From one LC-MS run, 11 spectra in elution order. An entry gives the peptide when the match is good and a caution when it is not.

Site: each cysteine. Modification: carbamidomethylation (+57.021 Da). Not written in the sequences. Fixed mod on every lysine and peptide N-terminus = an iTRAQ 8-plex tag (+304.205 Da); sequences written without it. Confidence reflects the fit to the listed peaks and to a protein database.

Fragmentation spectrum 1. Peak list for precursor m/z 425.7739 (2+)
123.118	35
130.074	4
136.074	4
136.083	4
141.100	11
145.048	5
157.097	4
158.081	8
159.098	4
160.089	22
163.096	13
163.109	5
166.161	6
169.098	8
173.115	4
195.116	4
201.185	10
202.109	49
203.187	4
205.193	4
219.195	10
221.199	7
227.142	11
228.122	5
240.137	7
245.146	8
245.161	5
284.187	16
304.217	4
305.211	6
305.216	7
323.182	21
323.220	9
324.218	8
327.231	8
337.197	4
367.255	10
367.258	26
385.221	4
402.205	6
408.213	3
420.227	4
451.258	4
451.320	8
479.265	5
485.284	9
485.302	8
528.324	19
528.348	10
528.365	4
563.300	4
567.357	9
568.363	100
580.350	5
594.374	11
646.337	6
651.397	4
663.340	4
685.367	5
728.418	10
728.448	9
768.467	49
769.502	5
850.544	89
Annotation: no assignments
Leading candidate: no peptide assigned

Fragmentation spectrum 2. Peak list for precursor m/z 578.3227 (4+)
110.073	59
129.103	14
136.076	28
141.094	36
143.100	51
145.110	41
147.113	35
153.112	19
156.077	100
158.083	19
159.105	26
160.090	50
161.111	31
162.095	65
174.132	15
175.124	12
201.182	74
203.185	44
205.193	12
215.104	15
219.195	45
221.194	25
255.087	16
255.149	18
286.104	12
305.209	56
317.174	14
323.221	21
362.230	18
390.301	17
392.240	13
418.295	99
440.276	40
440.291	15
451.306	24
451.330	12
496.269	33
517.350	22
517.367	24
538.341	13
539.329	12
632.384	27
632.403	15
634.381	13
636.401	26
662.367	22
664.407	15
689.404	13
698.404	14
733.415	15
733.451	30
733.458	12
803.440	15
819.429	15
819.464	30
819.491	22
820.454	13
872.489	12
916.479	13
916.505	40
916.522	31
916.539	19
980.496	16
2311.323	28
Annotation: no assignments
Leading candidate: unidentified

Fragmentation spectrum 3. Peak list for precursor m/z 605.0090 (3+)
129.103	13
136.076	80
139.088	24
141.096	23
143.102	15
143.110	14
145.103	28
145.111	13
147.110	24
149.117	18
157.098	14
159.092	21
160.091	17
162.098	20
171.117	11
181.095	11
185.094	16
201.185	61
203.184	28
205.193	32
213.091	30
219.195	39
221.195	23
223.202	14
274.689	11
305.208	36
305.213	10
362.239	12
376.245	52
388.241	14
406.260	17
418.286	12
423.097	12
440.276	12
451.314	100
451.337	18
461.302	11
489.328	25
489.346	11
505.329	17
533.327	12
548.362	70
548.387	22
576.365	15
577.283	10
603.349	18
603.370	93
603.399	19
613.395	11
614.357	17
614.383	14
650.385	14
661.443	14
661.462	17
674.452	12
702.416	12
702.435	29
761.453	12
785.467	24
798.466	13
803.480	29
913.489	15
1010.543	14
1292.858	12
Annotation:
m/z 136.076: imm(Y)
m/z 274.689: y2^2
m/z 305.208: whole tag
m/z 376.245: b1
m/z 451.314: y1
m/z 489.328: b2
m/z 548.362: y2
m/z 603.370: b3
m/z 702.435: b4
m/z 785.467: b5-18
m/z 798.466: y4
m/z 803.480: b5
m/z 913.489: y5
m/z 1010.543: y6
Leading candidate: ALNVTPDYSPK
How sure: near certain
Next best: -
Error: -10.5 ppm
Cleavages seen: 9 of 10
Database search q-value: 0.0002
Protein's organism: Felis catus

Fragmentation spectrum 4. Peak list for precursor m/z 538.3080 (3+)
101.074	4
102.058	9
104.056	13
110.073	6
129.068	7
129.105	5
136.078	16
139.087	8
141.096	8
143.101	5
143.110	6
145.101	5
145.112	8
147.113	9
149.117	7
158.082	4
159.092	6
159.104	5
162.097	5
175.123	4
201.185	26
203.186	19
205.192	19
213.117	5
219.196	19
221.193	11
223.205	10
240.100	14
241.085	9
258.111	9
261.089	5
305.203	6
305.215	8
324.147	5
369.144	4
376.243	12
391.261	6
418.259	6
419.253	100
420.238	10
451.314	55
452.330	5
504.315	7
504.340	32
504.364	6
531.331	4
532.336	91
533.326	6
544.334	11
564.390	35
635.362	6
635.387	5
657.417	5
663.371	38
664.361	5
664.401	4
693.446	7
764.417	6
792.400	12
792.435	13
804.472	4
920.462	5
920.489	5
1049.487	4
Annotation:
m/z 261.089: ME internal
m/z 391.261: a1
m/z 419.253: b1
m/z 451.314: y1
m/z 504.340: a2
m/z 532.336: b2
m/z 564.390: y2
m/z 635.387: a3
m/z 663.371: b3
m/z 693.446: y3
m/z 792.435: b4
m/z 804.472: y4-17
m/z 920.489: b5
Leading candidate: NLMEQELK
How sure: near certain
Next best: -
Error: -5.8 ppm
Cleavages seen: 7 of 7
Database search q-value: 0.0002
Protein's organism: Felis catus

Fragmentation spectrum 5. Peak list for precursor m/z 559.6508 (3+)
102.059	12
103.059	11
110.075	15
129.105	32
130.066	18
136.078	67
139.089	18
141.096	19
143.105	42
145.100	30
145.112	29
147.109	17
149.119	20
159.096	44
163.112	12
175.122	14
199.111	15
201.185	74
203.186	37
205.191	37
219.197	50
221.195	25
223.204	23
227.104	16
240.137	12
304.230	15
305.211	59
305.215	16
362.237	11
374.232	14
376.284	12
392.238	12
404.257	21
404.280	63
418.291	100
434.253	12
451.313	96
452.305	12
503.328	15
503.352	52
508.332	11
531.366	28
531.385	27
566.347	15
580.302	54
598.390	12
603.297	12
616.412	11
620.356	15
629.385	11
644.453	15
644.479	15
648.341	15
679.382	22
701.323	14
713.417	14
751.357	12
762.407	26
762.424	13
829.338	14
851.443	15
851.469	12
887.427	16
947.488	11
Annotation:
m/z 305.215: whole tag
m/z 392.238: b1
m/z 451.313: y1
m/z 566.347: y2
m/z 580.302: b3
m/z 679.382: b4
m/z 713.417: y3
m/z 762.407: b5-18
m/z 851.469: b6
Leading candidate: SMGVTALFDK
How sure: near certain
Next best: -
Error: -7.3 ppm
Cleavages seen: 7 of 9
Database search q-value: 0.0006
Protein's organism: Felis catus

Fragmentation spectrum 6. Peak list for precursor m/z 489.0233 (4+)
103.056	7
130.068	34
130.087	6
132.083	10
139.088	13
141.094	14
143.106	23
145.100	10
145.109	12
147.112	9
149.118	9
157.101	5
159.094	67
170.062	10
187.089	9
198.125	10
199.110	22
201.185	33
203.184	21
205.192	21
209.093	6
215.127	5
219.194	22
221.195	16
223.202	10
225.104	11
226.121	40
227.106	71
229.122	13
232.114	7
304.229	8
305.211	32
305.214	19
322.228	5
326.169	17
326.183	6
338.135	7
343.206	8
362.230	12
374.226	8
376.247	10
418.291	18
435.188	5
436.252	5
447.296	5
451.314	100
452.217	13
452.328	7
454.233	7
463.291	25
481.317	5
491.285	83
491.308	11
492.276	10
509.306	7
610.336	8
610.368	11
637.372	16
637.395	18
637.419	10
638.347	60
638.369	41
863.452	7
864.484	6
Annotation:
m/z 159.094: imm(W)
m/z 305.214: whole tag
m/z 326.169: PEV internal
m/z 451.314: y1
m/z 452.217: PQPE internal
m/z 454.233: QPEV internal
m/z 463.291: a1
m/z 491.285: b1
m/z 610.368: a2
m/z 637.395: y2
m/z 638.369: b2
Leading candidate: WFPQPEVQWK
How sure: very likely
Next best: -
Error: -6.6 ppm
Cleavages seen: 4 of 9
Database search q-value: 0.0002
Protein's organism: Felis catus

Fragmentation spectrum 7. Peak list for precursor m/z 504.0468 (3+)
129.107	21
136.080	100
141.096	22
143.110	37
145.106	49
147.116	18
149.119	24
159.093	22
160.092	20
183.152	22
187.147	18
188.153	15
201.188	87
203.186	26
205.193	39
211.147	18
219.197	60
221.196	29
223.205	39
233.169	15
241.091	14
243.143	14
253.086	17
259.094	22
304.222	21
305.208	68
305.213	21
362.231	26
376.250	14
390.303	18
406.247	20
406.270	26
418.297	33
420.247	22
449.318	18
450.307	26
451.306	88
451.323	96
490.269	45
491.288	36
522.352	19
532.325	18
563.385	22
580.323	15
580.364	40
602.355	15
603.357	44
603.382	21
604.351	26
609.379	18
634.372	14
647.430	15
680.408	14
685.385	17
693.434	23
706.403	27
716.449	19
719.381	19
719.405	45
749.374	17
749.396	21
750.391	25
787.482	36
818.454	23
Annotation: no assignments
Leading candidate: unassigned

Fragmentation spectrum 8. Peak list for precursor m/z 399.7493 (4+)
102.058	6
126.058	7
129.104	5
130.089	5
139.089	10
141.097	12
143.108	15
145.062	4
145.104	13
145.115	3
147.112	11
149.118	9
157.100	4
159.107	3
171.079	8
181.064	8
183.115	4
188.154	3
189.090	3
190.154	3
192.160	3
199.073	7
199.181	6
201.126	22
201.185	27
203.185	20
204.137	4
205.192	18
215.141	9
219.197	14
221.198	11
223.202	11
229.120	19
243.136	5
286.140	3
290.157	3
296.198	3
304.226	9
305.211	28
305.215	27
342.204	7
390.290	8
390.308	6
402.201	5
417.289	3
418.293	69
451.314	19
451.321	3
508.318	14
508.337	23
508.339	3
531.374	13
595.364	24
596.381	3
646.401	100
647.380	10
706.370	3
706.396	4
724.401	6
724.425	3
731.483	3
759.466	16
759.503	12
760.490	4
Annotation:
m/z 305.211: whole tag
m/z 390.308: a1
m/z 418.293: b1
m/z 451.321: y1
m/z 508.339: y2
m/z 531.374: b2
m/z 595.364: y3
m/z 646.401: b3
m/z 706.396: y4-18
m/z 724.425: y4
m/z 759.503: b4
Leading candidate: ILDLIESGK
How sure: near certain
Next best: -
Error: -4.7 ppm
Cleavages seen: 8 of 8
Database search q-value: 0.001

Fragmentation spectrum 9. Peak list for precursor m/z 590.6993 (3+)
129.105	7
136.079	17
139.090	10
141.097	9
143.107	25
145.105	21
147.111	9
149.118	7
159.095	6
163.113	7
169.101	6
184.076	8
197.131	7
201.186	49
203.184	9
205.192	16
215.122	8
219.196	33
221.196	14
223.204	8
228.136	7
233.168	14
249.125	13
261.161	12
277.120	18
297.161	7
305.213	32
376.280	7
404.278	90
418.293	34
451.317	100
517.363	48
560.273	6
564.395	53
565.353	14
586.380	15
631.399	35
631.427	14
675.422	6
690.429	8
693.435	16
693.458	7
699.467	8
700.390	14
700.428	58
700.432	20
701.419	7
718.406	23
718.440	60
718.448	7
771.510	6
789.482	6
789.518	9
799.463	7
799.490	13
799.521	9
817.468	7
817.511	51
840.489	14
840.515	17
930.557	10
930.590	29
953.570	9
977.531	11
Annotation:
m/z 261.161: LF internal
m/z 305.213: whole tag
m/z 376.280: a1
m/z 404.278: b1
m/z 451.317: y1
m/z 517.363: b2
m/z 564.395: y2
m/z 631.399: b3
m/z 675.422: y3-18
m/z 693.435: y3
m/z 700.428: b4-18
m/z 701.419: b4-17
m/z 718.440: b4
m/z 799.490: b5-18
m/z 817.511: b5
m/z 840.515: y4
m/z 930.590: b6
Leading candidate: VLNSVLFELK
How sure: near certain
Next best: -
Error: -8.6 ppm
Cleavages seen: 9 of 9
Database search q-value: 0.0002
Protein's organism: Felis catus

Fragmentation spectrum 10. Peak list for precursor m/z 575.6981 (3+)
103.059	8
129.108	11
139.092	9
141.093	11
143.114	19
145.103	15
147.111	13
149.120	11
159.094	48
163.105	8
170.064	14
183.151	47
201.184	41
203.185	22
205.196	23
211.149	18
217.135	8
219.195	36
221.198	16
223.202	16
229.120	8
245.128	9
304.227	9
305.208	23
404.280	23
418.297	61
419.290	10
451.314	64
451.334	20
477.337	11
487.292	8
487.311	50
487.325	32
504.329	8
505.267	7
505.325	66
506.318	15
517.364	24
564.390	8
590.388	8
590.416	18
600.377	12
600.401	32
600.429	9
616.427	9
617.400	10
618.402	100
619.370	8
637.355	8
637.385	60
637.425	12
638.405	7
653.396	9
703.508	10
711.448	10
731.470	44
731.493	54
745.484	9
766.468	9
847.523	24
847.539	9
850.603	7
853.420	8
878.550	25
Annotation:
m/z 159.094: imm(W)
m/z 245.128: FP internal
m/z 305.208: whole tag
m/z 418.297: b1
m/z 451.314: y1
m/z 477.337: a2
m/z 487.325: b2-18
m/z 505.325: b2
m/z 590.416: a3
m/z 600.401: b3-18
m/z 618.402: b3
m/z 637.385: y2
m/z 731.493: b4
m/z 847.539: y4
m/z 878.550: b5
Leading candidate: LSIIFPLWK
How sure: near certain
Next best: -
Error: -7.3 ppm
Cleavages seen: 7 of 8
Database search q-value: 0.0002
Protein's organism: Felis catus

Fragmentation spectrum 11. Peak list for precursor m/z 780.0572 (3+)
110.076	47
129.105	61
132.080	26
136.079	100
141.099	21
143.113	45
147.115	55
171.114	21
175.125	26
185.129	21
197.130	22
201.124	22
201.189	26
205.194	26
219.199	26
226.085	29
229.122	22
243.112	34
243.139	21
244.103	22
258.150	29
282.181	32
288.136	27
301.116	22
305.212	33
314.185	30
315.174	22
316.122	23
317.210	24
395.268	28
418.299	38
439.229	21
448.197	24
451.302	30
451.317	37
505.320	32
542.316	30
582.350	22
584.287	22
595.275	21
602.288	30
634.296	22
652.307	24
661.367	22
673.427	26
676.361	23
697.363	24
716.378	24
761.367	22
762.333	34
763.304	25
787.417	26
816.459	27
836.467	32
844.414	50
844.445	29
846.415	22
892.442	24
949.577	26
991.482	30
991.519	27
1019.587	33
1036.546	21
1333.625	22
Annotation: no assignments
Leading candidate: unknown

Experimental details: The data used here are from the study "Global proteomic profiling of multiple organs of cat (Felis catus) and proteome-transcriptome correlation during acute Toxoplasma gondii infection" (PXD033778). Sample species: Felis catus. The sample: time: 7 days post-infection. Peptides were generated by digestion with trypsin. For these measurements the instrument was TripleTOF 5600.